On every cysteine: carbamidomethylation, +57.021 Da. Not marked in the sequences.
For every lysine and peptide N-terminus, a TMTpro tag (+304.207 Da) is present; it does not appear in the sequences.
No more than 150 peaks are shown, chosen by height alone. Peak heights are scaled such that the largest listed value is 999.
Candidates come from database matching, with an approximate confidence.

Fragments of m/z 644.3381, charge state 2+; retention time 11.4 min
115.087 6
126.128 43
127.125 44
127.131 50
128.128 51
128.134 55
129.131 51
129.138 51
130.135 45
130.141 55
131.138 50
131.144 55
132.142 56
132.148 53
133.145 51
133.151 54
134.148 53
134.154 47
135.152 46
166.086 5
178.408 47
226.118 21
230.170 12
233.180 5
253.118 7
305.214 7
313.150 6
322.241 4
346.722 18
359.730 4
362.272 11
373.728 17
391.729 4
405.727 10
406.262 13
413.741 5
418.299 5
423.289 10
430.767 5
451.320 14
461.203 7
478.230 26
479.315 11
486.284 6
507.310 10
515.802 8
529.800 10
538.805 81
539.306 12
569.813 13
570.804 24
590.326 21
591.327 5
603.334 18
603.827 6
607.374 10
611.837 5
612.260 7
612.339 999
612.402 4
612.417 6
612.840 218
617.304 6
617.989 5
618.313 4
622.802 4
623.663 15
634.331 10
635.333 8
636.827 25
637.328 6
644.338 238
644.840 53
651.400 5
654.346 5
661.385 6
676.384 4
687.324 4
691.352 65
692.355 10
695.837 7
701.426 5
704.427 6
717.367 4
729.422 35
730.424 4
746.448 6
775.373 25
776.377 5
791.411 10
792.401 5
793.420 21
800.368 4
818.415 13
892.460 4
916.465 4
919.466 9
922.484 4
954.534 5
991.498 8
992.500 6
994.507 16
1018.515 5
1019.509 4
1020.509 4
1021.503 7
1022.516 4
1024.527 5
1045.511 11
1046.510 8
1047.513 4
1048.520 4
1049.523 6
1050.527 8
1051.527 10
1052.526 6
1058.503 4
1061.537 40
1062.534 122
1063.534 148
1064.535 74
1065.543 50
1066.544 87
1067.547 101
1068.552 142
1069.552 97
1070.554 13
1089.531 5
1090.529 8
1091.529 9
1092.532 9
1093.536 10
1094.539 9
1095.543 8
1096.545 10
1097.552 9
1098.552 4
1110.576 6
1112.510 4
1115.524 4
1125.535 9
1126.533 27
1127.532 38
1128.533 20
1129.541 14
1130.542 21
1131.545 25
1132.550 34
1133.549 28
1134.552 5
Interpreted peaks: y(1)+ +F = 166.086 | y(2)+ +S = 253.118 | y(4)+ +PQ = 478.230 | y(5)+ +R = 634.331 | b(1)+ +T = 406.262 | b(2)+ +T = 507.310 | b(3)+ +M(ox) = 654.346 | b(4)++ +R = 405.727 | y(4)-NH3+ = 461.203 | y(5)-NH3+ = 617.304 | y(6)-CH4SO+ = 717.367 | y(7)-CH4SO+ = 818.415 | b(4)-CH4SO+ = 746.448 | b(4)-NH3+ = 793.420 | b(6)-NH3+ = 1018.515 | a(2)+ = 479.315 | precursor-CH4SO++ = 612.339 | precursor++ = 644.338 | intact tag = 305.214 | tag reporter = 126.128 | tag reporter = 127.125 | tag reporter = 127.131 | tag reporter = 128.128 | tag reporter = 128.134 | tag reporter = 129.131 | tag reporter = 129.138 | tag reporter = 130.135 | tag reporter = 130.141 | tag reporter = 131.138 | tag reporter = 131.144 | tag reporter = 132.142 | tag reporter = 132.148 | tag reporter = 133.145 | tag reporter = 133.151 | tag reporter = 134.148 | tag reporter = 134.154 | tag reporter = 135.152 | precursor-CH4SO++ isotope = 612.840 | y(5)-NH3+ isotope = 618.313 | y(5)+ isotope = 635.333 | precursor++ isotope = 644.840
Shortlist:
* TTM(ox)RPQSF | tentative, 40%
* another sequence or form | tentative, 60%

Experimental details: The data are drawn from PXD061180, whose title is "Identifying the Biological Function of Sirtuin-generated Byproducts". Species sampled: Homo sapiens. Experimental condition: strain: HCT116; material: cell lysate; extract: soluble fraction after 48-58 °C heat gradient; multiplexed treatments: water control, O-acetyl-ADP-ribose, ADP-ribose, nicotinamide, NAD, AMP (1 mM each). The peptides come from proteins digested with trypsin. MS/MS on Orbitrap Fusion Lumos, fragmentation by HCD.